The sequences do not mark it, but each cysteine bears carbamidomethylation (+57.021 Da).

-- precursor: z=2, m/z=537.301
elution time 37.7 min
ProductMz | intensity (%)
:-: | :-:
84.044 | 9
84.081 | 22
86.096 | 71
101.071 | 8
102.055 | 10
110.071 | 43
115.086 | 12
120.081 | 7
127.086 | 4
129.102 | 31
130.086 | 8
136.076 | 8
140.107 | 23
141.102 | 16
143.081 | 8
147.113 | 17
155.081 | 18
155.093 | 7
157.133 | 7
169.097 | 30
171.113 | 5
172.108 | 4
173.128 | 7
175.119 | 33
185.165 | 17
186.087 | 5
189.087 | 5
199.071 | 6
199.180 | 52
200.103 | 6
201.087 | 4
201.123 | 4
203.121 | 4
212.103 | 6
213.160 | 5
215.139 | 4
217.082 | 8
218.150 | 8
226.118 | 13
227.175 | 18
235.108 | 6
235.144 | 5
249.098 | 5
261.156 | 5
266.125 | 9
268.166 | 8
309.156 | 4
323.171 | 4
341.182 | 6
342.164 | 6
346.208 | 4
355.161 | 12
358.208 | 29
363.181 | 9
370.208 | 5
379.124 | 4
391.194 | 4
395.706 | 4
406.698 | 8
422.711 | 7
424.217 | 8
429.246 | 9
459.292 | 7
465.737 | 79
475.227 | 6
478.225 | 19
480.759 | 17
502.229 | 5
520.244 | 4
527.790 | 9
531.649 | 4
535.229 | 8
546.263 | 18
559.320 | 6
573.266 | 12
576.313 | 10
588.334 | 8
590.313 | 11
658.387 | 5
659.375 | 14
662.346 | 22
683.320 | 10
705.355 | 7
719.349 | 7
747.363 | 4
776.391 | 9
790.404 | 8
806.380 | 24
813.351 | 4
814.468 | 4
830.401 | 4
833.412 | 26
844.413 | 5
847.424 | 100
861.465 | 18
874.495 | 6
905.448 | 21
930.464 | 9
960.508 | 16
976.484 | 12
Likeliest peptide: ILGQK(+56.03)STDR
Confidence: probable, 90%
Other candidates: none
Modified residues: propionylation on K5 | Chemical formula: C45H80N14O16 | Bonds covered: 7 of 8 | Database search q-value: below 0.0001 | Source protein: Dihydrolipoyl dehydrogenase, mitochondrial (DLD, P09622) | Location: 441-449 | Taxon: Homo sapiens
Peak assignments: 847.424 is y7 | 86.096 is immonium L/I | 199.180 is a2 | 175.119 is y1 | 662.346 is y5 | 478.225 is y4 | 227.175 is b2 | 480.759 is y8^2 | 960.508 is y8 | 84.044 is immonium Q-NH3 | 424.217 is y7^2 | 101.071 is immonium Q | 790.404 is y6 | 370.208 is internal GQK(+56.03) | 391.194 is y3 | 830.401 is y7-NH3 | 395.706 is y6^2

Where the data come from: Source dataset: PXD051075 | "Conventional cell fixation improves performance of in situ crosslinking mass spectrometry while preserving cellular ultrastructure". The study's record names Escherichia coli and Homo sapiens. The sample: strain: A549; material: cells; treatment: no fixation; dose: 1 mM labeling reagent; time: 30 min labeling; medium: Ham's F-12K with 10% FBS. The digestion used trypsin. Instrument and fragmentation method: Orbitrap Eclipse, HCD.